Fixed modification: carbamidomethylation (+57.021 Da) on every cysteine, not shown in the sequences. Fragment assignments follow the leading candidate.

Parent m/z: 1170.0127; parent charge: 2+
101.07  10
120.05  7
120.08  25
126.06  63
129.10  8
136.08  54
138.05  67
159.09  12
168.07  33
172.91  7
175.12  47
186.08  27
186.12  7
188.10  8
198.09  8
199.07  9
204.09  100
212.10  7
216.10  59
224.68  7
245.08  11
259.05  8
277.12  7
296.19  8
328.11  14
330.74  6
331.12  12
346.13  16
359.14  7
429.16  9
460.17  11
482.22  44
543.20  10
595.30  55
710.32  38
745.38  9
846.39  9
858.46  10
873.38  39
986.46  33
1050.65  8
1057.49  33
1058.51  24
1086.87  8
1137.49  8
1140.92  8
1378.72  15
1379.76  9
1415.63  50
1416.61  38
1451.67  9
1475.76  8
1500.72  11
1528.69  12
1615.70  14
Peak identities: 120.08 is imm F | 136.08 is imm Y | 175.12 is y1 | 188.10 is a2 | 198.09 is b2-H2O | 199.07 is b2-NH3 | 216.10 is b2 | 245.08 is int. DE | 328.11 is int. TDE-H2O | 331.12 is b3 | 346.13 is int. TDE | 460.17 is b4 | 482.22 is y3 | 543.20 is b5-H2O | 595.30 is y4 | 710.32 is y5 | 873.38 is y6 | 986.46 is y7 | 1057.49 is y8 | 1415.63 is y11 | 1528.69 is y12
Proposed sequence: NTDETYSIDNEALYDICFR (confidence 99%)
Modified residues: only the fixed ones
Formula: C100H147N25O38S
Calculated monoisotopic mass: 2338.0060 Da
Precursor mass error: +2.1 ppm
Matched intensity: 50%
Species: Homo sapiens
Order not shown by the fragments: N1-T2, T5-S7, D9-E11, C17-F18

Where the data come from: Sample: Homo sapiens. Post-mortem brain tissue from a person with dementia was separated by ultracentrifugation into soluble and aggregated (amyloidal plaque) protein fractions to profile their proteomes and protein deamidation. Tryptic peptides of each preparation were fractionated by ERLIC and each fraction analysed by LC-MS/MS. Brain homogenized in SDS buffer, ultracentrifuged; pellet solubilized in formic acid; reduced, alkylated, trypsin digested; ERLIC (amine column) fractionation into ~26 fractions; nano C18 LC on Q Exactive, data-dependent HCD top10. Experimental condition: run type: fraction series; material: post-mortem brain tissue; clinical group: dementia; fraction: ERLIC fraction 12. Fragmentation was done with HCD.